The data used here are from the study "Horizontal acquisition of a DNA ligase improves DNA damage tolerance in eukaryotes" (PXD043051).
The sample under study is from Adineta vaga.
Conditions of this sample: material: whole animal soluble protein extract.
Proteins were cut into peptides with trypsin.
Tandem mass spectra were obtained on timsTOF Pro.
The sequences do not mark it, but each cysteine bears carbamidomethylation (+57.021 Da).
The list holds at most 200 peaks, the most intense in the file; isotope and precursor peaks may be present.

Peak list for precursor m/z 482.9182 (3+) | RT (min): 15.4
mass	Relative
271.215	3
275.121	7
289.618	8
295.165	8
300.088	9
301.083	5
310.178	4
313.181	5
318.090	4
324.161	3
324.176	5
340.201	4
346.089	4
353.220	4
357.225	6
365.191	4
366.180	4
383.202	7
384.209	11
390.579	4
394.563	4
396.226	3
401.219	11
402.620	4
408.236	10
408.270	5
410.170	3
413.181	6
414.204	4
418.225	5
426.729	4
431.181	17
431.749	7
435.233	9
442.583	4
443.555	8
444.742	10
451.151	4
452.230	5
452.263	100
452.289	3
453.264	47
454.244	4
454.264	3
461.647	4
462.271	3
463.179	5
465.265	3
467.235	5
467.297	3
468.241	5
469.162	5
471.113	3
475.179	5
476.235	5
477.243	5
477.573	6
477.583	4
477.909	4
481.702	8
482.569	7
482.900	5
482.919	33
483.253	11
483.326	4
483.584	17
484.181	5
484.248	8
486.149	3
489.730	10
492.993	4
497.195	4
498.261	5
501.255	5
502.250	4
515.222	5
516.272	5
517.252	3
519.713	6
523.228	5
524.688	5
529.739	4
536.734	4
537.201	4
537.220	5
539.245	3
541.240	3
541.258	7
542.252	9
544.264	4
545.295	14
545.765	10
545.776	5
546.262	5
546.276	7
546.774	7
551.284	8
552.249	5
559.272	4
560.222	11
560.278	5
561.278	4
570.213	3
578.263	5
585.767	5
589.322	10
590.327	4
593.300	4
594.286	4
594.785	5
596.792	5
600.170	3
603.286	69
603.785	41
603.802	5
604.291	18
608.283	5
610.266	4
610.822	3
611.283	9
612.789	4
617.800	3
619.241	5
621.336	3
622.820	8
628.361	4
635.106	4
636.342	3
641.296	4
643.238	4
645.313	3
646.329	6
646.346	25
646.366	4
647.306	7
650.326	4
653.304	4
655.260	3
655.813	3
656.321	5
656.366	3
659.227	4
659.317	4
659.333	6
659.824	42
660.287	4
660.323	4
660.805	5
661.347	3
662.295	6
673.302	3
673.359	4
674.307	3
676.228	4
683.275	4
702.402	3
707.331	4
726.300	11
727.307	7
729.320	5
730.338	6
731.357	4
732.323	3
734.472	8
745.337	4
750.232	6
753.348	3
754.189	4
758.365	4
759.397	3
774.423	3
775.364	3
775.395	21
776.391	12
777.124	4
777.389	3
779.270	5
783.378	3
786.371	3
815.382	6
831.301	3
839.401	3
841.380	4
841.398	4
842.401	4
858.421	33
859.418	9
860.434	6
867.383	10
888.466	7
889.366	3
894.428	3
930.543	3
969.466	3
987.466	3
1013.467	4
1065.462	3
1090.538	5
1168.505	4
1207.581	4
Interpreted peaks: y5^2 = 295.17, int IDSD = 431.18, y4-17 = 435.23, y8^2 = 444.74, y4 = 452.26, y4+i = 453.26, y4+2i = 454.26, parent^3 = 482.92, parent^3+i = 483.25, parent^3+2i = 483.58, b9-17^2 = 489.73, y9^2 = 502.25, b5-18 = 541.26, b5-17 = 542.25, y10^2 = 545.77, y10^2+i = 546.26, b5 = 559.27, y5 = 589.32, y5+i = 590.33, y11-18^2 = 594.29, y11-18^2+i = 594.79, y11^2 = 603.29, y11^2+i = 603.79, y11^2+2i = 604.29, y6 = 646.35, y12^2 = 659.82, y12^2+i = 660.32, y7-17 = 758.37, y7 = 775.40, y7+i = 776.39, y7+2i = 777.39, b7-18 = 783.38, b8-17 = 841.40, b8-17+i = 842.40, b8 = 858.42, b8+i = 859.42, y8 = 888.47, y10 = 1090.54
Leading candidate: KIDSDLEGHPT[-18.0106]PR
Posterior probability: 0.85
Modifications: dehydration on T11; Chemical formula: C62H99N19O21; Calculated monoisotopic mass: 1445.7263 Da; Precursor mass error: +4.5 ppm; Matched intensity: 45%; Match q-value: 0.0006; Precursor neutral mass: 1445.733 Da; Order taken from the database: P10-R13